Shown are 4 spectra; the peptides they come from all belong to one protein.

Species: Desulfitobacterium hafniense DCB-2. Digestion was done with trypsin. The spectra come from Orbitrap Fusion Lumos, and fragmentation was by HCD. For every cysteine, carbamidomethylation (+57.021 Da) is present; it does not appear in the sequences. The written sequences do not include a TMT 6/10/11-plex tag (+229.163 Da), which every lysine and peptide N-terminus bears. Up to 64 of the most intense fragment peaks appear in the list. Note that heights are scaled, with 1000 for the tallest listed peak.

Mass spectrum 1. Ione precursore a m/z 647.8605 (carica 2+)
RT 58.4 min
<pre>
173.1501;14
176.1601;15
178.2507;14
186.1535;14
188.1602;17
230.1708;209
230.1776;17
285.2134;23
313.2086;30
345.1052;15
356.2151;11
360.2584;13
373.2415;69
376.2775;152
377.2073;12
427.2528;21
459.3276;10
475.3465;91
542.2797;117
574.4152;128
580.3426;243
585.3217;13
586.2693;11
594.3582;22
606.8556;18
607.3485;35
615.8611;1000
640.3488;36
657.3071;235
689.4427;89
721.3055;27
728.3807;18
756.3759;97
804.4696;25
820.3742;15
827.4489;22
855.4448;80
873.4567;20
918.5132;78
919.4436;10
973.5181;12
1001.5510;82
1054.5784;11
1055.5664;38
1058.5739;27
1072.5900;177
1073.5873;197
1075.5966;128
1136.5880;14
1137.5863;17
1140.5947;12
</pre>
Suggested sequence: M(+15.99)NDDVVK
Confidence in the match: secure
Competing matches: n/a
Fragment assignments: 376.28 y1, 475.35 y2, 574.42 y3, 689.44 y4, 804.47 y5, 918.51 y6, 377.21 b1, 721.31 b4, 820.37 b5, 919.44 b6, 427.25 b2-CH4SO, 542.28 b3-CH4SO, 657.31 b4-CH4SO, 756.38 b5-CH4SO, 855.44 b6-CH4SO, 615.86 prec-CH4SO 2+, 230.17 tag ion

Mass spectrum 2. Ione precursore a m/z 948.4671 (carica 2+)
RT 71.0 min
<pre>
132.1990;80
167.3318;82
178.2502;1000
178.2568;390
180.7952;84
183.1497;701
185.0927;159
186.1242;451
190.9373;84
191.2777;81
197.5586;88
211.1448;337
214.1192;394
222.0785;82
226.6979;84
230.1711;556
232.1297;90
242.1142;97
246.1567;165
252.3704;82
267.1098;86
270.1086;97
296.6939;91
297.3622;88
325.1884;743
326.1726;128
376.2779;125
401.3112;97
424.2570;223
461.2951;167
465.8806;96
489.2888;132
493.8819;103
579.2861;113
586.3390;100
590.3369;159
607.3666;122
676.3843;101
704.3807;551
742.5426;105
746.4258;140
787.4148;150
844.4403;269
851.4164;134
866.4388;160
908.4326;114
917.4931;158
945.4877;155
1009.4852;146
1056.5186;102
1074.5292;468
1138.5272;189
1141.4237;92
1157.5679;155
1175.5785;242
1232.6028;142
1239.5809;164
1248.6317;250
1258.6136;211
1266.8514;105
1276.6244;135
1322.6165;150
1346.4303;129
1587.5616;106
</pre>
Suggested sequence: TGTTNM(+15.99)GTETTPINVN
Confidence in the match: secure
Competing matches: n/a
Fragment assignments: 232.13 y2, 489.29 b3, 590.34 b4, 704.38 b5, 851.42 b6, 908.43 b7, 1009.49 b8, 1138.53 b9, 1239.58 b10, 214.12 y2-H2O, 787.41 b6-CH4SO, 844.44 b7-CH4SO, 945.49 b8-CH4SO, 1074.53 b9-CH4SO, 1175.58 b10-CH4SO, 1276.62 b11-CH4SO, 1322.62 b11-H2O, 461.30 a3, 676.38 a5, 230.17 tag ion

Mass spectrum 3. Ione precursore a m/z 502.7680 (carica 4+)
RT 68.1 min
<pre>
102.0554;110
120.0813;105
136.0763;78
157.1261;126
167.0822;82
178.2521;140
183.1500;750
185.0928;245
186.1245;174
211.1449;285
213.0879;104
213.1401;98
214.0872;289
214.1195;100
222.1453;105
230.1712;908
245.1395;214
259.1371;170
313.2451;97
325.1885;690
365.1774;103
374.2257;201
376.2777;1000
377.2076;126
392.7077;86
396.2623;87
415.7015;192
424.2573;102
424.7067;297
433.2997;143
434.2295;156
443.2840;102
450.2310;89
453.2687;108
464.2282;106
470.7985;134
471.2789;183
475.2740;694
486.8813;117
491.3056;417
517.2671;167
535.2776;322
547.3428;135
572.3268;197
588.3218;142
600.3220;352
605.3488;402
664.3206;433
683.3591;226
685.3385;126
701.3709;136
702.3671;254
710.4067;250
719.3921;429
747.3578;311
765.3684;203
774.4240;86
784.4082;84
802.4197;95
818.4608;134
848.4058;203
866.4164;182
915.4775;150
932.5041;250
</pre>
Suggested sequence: M(+15.99)GTETTPINVNNDK
Confidence in the match: secure
Competing matches: n/a
Fragment assignments: 376.28 y1, 491.31 y2, 605.35 y3, 719.39 y4, 818.46 y5, 932.50 y6, 377.21 b1, 434.23 b2, 535.28 b3, 664.32 b4, 765.37 b5, 866.42 b6, 588.32 y3-NH3, 702.37 y4-NH3, 915.48 y6-NH3, 471.28 b3-CH4SO, 517.27 b3-H2O, 600.32 b4-CH4SO, 701.37 b5-CH4SO, 747.36 b5-H2O, 802.42 b6-CH4SO, 848.41 b6-H2O, 325.19 PIN internal, 424.26 PINV internal, 102.06 E immonium, 230.17 tag ion

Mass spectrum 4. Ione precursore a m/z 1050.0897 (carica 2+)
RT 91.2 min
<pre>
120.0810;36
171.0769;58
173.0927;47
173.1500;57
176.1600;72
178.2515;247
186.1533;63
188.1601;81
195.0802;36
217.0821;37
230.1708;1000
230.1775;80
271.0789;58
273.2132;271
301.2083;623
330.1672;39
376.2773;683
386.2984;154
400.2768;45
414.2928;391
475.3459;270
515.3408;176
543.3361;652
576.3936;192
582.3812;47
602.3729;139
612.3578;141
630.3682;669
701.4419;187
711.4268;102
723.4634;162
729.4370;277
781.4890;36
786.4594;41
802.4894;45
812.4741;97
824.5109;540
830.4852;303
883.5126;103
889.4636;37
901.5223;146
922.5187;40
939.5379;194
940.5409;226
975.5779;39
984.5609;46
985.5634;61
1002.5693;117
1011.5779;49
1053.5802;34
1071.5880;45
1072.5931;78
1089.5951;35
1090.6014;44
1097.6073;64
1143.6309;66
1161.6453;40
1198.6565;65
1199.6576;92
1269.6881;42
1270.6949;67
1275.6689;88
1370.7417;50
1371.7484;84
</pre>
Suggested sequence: ALESVTATSADTFTVK
Confidence in the match: secure
Competing matches: n/a
Fragment assignments: 376.28 y1, 475.35 y2, 576.39 y3, 723.46 y4, 824.51 y5, 939.54 y6, 1097.61 y8, 1198.66 y9, 1269.69 y10, 1370.74 y11, 301.21 b1, 414.29 b2, 543.34 b3, 630.37 b4, 729.44 b5, 830.49 b6, 901.52 b7, 1002.57 b8, 1089.60 b9, 1275.67 b11, 922.52 y6-NH3, 612.36 b4-H2O, 711.43 b5-H2O, 812.47 b6-H2O, 883.51 b7-H2O, 984.56 b8-H2O, 1071.59 b9-H2O, 273.21 a1, 386.30 a2, 515.34 a3, 602.37 a4, 701.44 a5, 802.49 a6, 173.09 TA internal, 217.08 ES internal, 330.17 LES internal, 120.08 F immonium, 230.17 tag ion, 940.54 y6 M+1, 1090.60 b9 M+1, 1199.66 y9 M+1

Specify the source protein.
Putative cell wall binding repeat 2-containing protein (Dhaf_4483, B8FWI6).

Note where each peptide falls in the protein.
MNDDVVK (92-98), ALESVTATSADTFTVK (311-326), TGTTNMGTETTPINVN (819-834), MGTETTPINVNNDK (824-837).

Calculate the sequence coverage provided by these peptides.
Covered residues: 42/1135 (4%).